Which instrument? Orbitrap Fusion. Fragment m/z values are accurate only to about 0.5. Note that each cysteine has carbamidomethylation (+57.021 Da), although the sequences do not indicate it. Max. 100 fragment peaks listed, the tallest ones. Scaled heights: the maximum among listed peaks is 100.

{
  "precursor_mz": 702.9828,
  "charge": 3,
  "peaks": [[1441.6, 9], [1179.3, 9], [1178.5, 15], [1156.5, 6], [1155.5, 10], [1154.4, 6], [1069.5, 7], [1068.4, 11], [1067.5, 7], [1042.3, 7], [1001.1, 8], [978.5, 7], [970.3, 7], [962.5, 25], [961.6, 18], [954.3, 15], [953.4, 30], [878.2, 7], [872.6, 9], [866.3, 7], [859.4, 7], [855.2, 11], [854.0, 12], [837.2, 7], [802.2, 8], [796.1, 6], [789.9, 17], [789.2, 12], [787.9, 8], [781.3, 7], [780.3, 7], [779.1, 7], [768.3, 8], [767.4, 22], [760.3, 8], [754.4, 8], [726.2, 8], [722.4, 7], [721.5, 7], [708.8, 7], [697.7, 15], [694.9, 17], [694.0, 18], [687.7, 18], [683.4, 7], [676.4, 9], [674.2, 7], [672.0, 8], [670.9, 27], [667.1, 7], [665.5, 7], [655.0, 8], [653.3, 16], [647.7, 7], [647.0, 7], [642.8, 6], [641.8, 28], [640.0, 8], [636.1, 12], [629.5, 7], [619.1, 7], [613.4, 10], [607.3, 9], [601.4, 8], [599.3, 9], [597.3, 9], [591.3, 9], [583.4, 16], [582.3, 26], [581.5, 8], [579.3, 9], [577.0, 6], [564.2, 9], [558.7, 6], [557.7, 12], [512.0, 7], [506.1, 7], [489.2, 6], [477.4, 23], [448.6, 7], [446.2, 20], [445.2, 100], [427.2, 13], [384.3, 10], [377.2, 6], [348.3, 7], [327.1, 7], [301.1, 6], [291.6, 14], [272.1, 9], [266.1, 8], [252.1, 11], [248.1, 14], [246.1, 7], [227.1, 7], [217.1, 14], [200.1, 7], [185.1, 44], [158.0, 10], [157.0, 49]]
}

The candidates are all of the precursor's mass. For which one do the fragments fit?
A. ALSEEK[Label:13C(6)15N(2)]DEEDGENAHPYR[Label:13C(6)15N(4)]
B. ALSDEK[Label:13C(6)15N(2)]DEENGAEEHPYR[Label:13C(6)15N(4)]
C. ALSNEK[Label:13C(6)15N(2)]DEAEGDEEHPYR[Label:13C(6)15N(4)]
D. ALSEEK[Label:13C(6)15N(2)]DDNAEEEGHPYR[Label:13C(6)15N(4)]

A: ALSEEK[Label:13C(6)15N(2)]DEEDGENAHPYR[Label:13C(6)15N(4)].

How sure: confident, 99%
Peak labels:
- 157.0: a2
- 185.1: y1 or b2
- 272.1: b3
- 348.3: y2
- 384.3: y6²⁺
- 427.2: y3-H2O
- 445.2: y3
- 446.2: y3 iso1
- 477.4: y8²⁺
- 564.2: y4-H2O
- 582.3: y4
- 597.3: b11-H2O²⁺
- 599.3: y10²⁺
- 641.8: y16³⁺ or b17³⁺
- 653.3: y5
- 670.9: b12²⁺
- 721.5: y12²⁺
- 754.4: b14-H2O²⁺
- 767.4: y6
- 768.3: y6 iso1
- 781.3: b7
- 854.0: y14²⁺
- 953.4: y8
- 954.3: y8 iso1
- 1068.4: y9
- 1069.5: y9 iso1
- 1154.4: b10
- 1441.6: y12